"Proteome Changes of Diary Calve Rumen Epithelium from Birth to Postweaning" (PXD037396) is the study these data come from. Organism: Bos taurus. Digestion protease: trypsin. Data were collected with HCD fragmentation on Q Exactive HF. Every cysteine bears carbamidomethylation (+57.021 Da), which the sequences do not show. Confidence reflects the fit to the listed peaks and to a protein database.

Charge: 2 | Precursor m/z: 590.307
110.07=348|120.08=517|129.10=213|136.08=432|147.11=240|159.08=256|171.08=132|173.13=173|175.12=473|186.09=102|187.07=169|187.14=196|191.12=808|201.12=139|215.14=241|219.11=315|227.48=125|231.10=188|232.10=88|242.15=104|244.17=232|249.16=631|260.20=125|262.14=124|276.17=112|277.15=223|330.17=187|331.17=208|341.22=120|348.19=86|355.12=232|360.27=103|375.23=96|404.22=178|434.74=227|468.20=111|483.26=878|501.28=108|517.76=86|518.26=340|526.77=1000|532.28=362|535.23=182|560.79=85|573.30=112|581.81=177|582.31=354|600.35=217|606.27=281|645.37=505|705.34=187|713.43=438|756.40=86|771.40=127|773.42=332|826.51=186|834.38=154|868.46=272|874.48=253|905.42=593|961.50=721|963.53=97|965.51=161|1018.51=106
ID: AFSTQLQQTR, probability 99%
Formula: C50H82N16O17 | Calculated monoisotopic mass: 1178.6044 Da | Cleavages seen: 8 of 9 | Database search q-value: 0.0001 | Neutral mass: 1178.599 Da
Ions assigned:
110.07=348 [n/a]|120.08=517 [imm F]|129.10=213 [n/a]|136.08=432 [n/a]|147.11=240 [n/a]|159.08=256 [n/a]|171.08=132 [n/a]|173.13=173 [n/a]|175.12=473 [y1+]|186.09=102 [n/a]|187.07=169 [n/a]|187.14=196 [n/a]|191.12=808 [a2+]|201.12=139 [n/a]|215.14=241 [n/a]|219.11=315 [b2+]|227.48=125 [n/a]|231.10=188 [n/a]|232.10=88 [n/a]|242.15=104 [n/a]|244.17=232 [n/a]|249.16=631 [n/a]|260.20=125 [n/a]|262.14=124 [n/a]|276.17=112 [y2+]|277.15=223 [n/a]|330.17=187 [n/a]|331.17=208 [n/a]|341.22=120 [n/a]|348.19=86 [n/a]|355.12=232 [n/a]|360.27=103 [n/a]|375.23=96 [n/a]|404.22=178 [y3+]|434.74=227 [n/a]|468.20=111 [n/a]|483.26=878 [n/a]|501.28=108 [n/a]|517.76=86 [n/a]|518.26=340 [n/a]|526.77=1000 [n/a]|532.28=362 [y4+]|535.23=182 [n/a]|560.79=85 [n/a]|573.30=112 [n/a]|581.81=177 [n/a]|582.31=354 [n/a]|600.35=217 [n/a]|606.27=281 [n/a]|645.37=505 [y5+]|705.34=187 [n/a]|713.43=438 [n/a]|756.40=86 [y6-NH3+]|771.40=127 [n/a]|773.42=332 [y6+]|826.51=186 [n/a]|834.38=154 [n/a]|868.46=272 [n/a]|874.48=253 [y7+]|905.42=593 [n/a]|961.50=721 [y8+]|963.53=97 [n/a]|965.51=161 [n/a]|1018.51=106 [n/a]
Apparently also in the isolation window: YLAEVATGDDK, charge 2, m/z 591.29; its peaks: y1+ 147.11, y2+ 262.14, b2+ 277.15, b3+ 348.19, y5+ 535.23, y6+ 606.27, y7+ 705.34, y8+ 834.38, y9+ 905.42